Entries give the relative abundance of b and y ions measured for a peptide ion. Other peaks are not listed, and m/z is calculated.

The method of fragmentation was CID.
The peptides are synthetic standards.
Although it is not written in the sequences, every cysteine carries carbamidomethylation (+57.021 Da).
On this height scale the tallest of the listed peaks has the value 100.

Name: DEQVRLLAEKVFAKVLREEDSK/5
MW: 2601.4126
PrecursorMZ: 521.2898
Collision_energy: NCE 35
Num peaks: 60
147.113 1 y1
234.145 100 y2
239.611 1 y4++
245.077 26 b2
255.124 1 y6+++
292.819 1 y7+++
314.656 9 b5++
325.842 3 y8+++
349.172 2 y3
368.540 1 y9+++
371.198 11 b6++
373.135 10 b3
382.183 1 y6++
392.219 1 y10+++
427.740 7 b7++
427.910 7 b11+++
441.242 2 y11+++
463.259 4 b8++
472.204 5 b4
474.265 13 y12+++
476.933 1 b12+++
478.214 1 y4
488.259 9 y8++
500.612 6 b13+++
527.780 3 b9++
543.310 4 b14+++
552.306 4 y9++
559.977 26 y14+++
576.333 6 b15+++
587.825 5 y10++
607.257 2 y5
614.028 4 b16+++
621.351 44 y16+++
628.305 17 b5
641.362 3 b11++
659.046 36 y17+++
661.359 24 y11++
666.062 1 b17+++
710.893 18 y12++
714.896 2 b12++
741.389 22 b6
744.102 5 y19+++
750.414 2 b13++
763.358 1 y6
774.941 4 y13++
786.788 1 y20+++
790.432 1 b20+++
814.462 12 b14++
839.462 1 y14++
854.473 5 b7
874.981 3 y15++
876.442 1 y7
925.510 2 b8
931.523 1 y16++
975.511 1 y8
1054.553 3 b9
1103.605 1 y9
1127.631 1 b19++
1182.648 1 b10
1281.716 1 b11

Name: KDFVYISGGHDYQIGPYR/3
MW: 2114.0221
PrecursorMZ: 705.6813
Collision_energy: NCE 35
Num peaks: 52
196.102 1 b3++
218.121 1 y3++
244.129 4 b2
303.174 1 y5++
327.168 1 b5++
338.182 1 y2
367.203 1 y6++
391.198 2 b3
427.226 1 b7++
435.235 5 y3
448.735 1 y7++
484.248 1 b9++
490.266 4 b4
492.257 28 y4
506.248 1 y8++
552.777 4 b10++
574.778 6 y9++
603.289 2 y10++
605.341 17 y5
610.291 12 b11++
631.799 8 y11++
653.329 5 b5
675.315 29 y12++
691.822 7 b12++
731.857 18 y13++
733.399 13 y6
755.852 15 b13++
766.413 7 b6
812.394 11 b14++
813.389 54 y14++
840.904 3 b15++
853.445 3 b7
862.923 21 y15++
889.431 1 b16++
896.462 18 y7
910.467 1 b8
936.457 44 y16++
967.488 4 b9
970.963 1 b17++
993.971 100 y17++
1011.489 14 y8
1104.547 1 b10
1148.548 2 y9
1205.570 2 y10
1219.574 1 b11
1262.591 3 y11
1349.623 5 y12
1382.638 1 b12
1462.707 1 y13
1510.696 1 b13
1625.771 1 y14
1680.802 1 b15

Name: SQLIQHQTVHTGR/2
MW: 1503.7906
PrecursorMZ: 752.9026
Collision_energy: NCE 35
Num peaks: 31
216.098 6 b2
232.140 5 y2
329.182 30 b3
333.188 16 y3
399.714 1 y7++
418.225 1 b7++
442.266 12 b4
468.244 8 y8++
468.749 1 b8++
470.247 46 y4
518.283 1 b9++
532.273 4 y9++
569.315 17 y5
570.325 7 b5
588.815 32 y10++
645.357 35 y11++
665.847 2 b12++
670.363 50 y6
707.383 26 b6
709.387 5 y12++
798.422 38 y7
835.442 23 b7
935.481 100 y8
936.490 34 b8
1035.558 22 b9
1063.539 66 y9
1172.617 12 b10
1176.623 17 y10
1273.665 2 b11
1289.707 6 y11
1330.686 5 b12

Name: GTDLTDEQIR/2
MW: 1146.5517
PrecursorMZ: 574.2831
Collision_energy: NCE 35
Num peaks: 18
175.119 8 y1
274.103 15 b3
288.203 15 y2
381.193 1 y6++
387.187 24 b4
416.262 13 y3
437.735 1 y7++
488.235 26 b5
495.249 13 y8++
545.304 19 y4
603.262 9 b6
660.331 58 y5
732.305 7 b7
761.379 100 y6
860.363 9 b8
874.463 17 y7
973.447 21 b9
989.490 12 y8

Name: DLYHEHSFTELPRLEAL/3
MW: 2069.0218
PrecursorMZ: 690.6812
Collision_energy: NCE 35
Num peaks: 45
203.139 2 y2
229.118 3 b2
265.124 1 b4++
301.187 1 y5++
332.182 1 y3
349.713 4 y6++
392.182 1 b3
398.175 4 b6++
406.255 2 y7++
441.691 13 b7++
445.266 1 y4
515.225 14 b8++
521.301 2 y9++
529.241 6 b4
565.749 9 b9++
594.835 2 y10++
601.367 7 y5
630.270 97 b10++
638.351 6 y11++
658.283 10 b5
686.812 1 b11++
698.420 100 y6
735.338 3 b12++
771.402 5 y13++
795.342 12 b6
811.504 25 y7
813.389 7 b13++
839.931 18 y14++
869.931 4 b14++
882.374 7 b7
921.463 21 y15++
934.452 46 b15++
940.546 21 y8
969.971 94 b16++
1029.443 6 b8
1041.594 22 y9
1130.490 1 b9
1188.662 2 y10
1259.533 3 b10
1275.694 2 y11
1372.617 3 b11
1412.753 1 y12
1469.670 1 b12
1541.796 1 y13
1738.855 1 b14

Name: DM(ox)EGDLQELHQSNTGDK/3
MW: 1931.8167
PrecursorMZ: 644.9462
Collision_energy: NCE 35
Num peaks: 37
262.140 1 y2
263.070 9 b2
311.146 1 y6++
319.161 1 y3
375.175 1 y7++
392.112 4 b3
420.209 1 y4
443.704 3 y8++
449.134 1 b4
500.246 4 y9++
534.252 1 y5
564.161 3 b5
564.768 7 y10++
592.748 1 b10++
621.284 4 y6
628.797 9 y11++
656.777 1 b11++
677.245 2 b6
685.339 17 y12++
700.293 1 b12++
742.852 10 y13++
749.342 3 y7
771.363 64 y14++
805.303 1 b7
807.839 1 b14++
835.884 100 y15++
836.349 100 b15++
886.401 2 y8
893.863 1 b16++
909.402 1 y16++
934.346 1 b8
999.485 1 y9
1047.430 1 b9
1128.528 1 y10
1184.489 1 b10
1256.587 1 y11
1312.547 1 b11

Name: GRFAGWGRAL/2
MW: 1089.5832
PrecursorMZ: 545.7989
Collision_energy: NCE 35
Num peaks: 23
203.139 2 y2
214.130 7 b2
245.132 1 b5++
330.185 1 y6++
338.172 1 b6++
359.240 3 y3
361.198 2 b3
366.682 1 b7++
416.262 13 y4
432.235 6 b4
439.238 2 y8++
444.733 44 b8++
480.252 16 b9++
489.257 100 b5
517.288 4 y9++
602.341 7 y5
659.362 21 y6
675.336 12 b6
730.399 16 y7
732.358 6 b7
877.468 25 y8
888.459 1 b8
959.496 1 b9